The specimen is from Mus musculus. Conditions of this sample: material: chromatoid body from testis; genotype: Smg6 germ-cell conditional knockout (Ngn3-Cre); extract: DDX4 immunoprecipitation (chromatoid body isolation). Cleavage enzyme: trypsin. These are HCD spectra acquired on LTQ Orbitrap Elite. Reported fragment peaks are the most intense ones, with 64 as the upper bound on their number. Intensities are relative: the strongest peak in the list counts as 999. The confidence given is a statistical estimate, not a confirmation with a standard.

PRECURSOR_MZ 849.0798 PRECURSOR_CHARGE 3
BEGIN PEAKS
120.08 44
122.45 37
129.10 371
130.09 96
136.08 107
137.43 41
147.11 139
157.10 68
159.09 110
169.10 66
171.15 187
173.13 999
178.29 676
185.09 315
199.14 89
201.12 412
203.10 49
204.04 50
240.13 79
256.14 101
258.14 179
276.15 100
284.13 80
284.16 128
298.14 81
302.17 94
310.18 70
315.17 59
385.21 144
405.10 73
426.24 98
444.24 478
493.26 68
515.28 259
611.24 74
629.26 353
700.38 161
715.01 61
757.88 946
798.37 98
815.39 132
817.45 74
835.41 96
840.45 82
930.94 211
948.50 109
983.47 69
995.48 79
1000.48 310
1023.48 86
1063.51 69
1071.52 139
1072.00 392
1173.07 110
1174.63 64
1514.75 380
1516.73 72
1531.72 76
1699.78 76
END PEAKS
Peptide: TVTTPWTEDPRLFADQGDAPAEK [90%]
PTMs: none
Calculated mass: 2544.2132 Da
Mass error: +1.7 ppm
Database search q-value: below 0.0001
Protein match: Scm polycomb group protein like 2 (Scml2, B1AVB3)
Measured neutral mass: 2544.218 Da
Residues the ladder does not order: T1-V2, W6-D9, P10-D15, Q16-D18, P20-A21
Labelled peaks: 147.11 is y1 | 276.15 is y2 | 444.24 is y4 | 515.28 is y5 | 258.14 is y5++ | 815.39 is y8 | 1514.75 is y14 | 757.88 is y14++ | 1023.48 is y18++ | 1072.00 is y19++ | 201.12 is b2 | 302.17 is b3 | 129.10 is y1-H2O | 130.09 is y1-NH3 | 426.24 is y4-H2O | 385.21 is b4-H2O | 173.13 is a2 | 169.10 is int(AP) | 185.09 is int(TT-H2O) | 203.10 is int(TT) | 240.13 is int(APA) | 298.14 is int(PAE) | 629.26 is int(PWTED) | 700.38 is int(PRLFAD) | 120.08 is immonium F | 159.09 is immonium W